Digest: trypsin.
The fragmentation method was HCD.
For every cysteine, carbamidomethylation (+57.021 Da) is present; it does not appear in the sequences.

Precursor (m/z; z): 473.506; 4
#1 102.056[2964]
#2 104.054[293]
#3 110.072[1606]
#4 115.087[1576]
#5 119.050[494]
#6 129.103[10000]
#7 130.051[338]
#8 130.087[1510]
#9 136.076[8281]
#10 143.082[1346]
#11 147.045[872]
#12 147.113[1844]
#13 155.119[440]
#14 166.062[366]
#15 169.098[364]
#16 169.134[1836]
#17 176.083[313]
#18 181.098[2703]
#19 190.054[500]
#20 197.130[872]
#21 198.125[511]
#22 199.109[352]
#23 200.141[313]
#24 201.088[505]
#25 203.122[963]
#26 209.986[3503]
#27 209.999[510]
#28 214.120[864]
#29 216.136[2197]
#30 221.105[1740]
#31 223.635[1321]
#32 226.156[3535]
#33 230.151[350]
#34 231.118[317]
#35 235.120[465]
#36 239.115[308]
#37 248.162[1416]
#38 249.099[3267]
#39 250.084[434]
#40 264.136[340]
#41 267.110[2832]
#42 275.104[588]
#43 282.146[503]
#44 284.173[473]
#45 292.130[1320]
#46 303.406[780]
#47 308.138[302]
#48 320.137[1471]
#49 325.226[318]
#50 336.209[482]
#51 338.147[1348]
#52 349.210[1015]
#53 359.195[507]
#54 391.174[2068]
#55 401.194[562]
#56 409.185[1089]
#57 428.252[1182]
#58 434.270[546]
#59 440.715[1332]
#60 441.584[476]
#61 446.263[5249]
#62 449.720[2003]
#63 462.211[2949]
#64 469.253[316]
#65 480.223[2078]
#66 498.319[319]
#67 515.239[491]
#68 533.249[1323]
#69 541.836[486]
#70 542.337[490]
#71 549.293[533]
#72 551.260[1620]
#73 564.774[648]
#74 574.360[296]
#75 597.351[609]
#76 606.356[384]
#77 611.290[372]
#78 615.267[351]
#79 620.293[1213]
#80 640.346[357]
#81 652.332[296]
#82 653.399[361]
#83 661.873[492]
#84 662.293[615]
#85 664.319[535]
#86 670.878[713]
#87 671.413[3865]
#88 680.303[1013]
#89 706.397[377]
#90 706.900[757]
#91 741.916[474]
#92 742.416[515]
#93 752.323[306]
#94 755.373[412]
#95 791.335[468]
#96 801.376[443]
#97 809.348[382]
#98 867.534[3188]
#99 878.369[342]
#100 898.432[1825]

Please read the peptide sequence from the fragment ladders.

From precursor m/z 473.506 and charge 4+, the neutral mass comes to 1889.995 Da.

The y ladder begins at 19.018 (water plus a proton) and is read from the C-terminus:
y1 147.113: +128.095 = K
y2 248.162: +101.049 = T
y3 349.210: +101.048 = T
y4 446.263: +97.053 = P
y5 574.360: +128.097 = K
y6 671.413: +97.053 = P
y8 867.534: +196.121 = a gap that fits P + V (order open)
Taking the last y ion from MH+ leaves 1023.47 = an unassigned stretch

Here is the b series, read from the N-terminus and starting from a proton (1.007):
b2 267.110: +266.103 = a gap that fits E + H (order open)
b3 338.147: +71.037 = A
b4 409.185: +71.038 = A
b5 480.223: +71.038 = A
b6 551.260: +71.037 = A
b7 680.303: +129.043 = E
b8 809.348: +129.045 = E

From b 809.348, y 867.534 and the neutral mass: 215.13 = a gap that fits K + S (order open)

Sequence with mass gaps: [266.103 Da]AAAAEE[215.13 Da][196.121 Da]PKPTTK.

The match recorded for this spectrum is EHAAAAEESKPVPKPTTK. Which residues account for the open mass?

EH accounts for the 266.103 gap (calc. 266.102).
SK accounts for the 215.13 gap (calc. 215.127).
PV accounts for the 196.121 gap (calc. 196.121).
The whole peptide comes to 1889.985 Da, against 1889.995 measured.

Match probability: 99%
Peak annotations: {"102.056": "a1", "110.072": "imm H", "115.087": "int AA-CO", "129.103": "y1-H2O", "130.087": "y1-NH3", "143.082": "int AA", "147.113": "y1", "169.134": "int PV-CO", "181.098": "int PT-H2O", "197.130": "int PV", "198.125": "int SK-H2O", "199.109": "int PT", "201.088": "int AE", "214.120": "int AAA", "216.136": "int SK", "223.635": "y4++", "226.156": "int KP", "230.151": "y2-H2O", "239.115": "a2", "248.162": "y2", "249.099": "b2-H2O", "267.110": "b2", "320.137": "b3-H2O", "325.226": "int KPV", "336.209": "y6++", "338.147": "b3", "349.210": "y3", "391.174": "b4-H2O", "409.185": "b4", "428.252": "y4-H2O", "434.270": "y8++", "446.263": "y4", "462.211": "b5-H2O", "469.253": "prec-NH3++++", "480.223": "b5", "498.319": "y9++", "533.249": "b6-H2O", "541.836": "y10++", "542.337": "y10++ isotope", "551.260": "b6", "574.360": "y5", "597.351": "y11-H2O++", "606.356": "y11++", "653.399": "y6-H2O", "661.873": "y12-H2O++", "662.293": "b7-H2O", "670.878": "y12++", "671.413": "y6", "680.303": "b7", "706.397": "y13++", "741.916": "y14++", "742.416": "y14++ isotope", "791.335": "b8-H2O", "809.348": "b8", "867.534": "y8", "878.369": "b9-H2O"}
Apparently also in the isolation window: YQVMPHDHQHK/3 at m/z 473.89, with y2 284.173, b2 292.130, y4 549.293, y5 664.319, y6 801.376, y7 898.432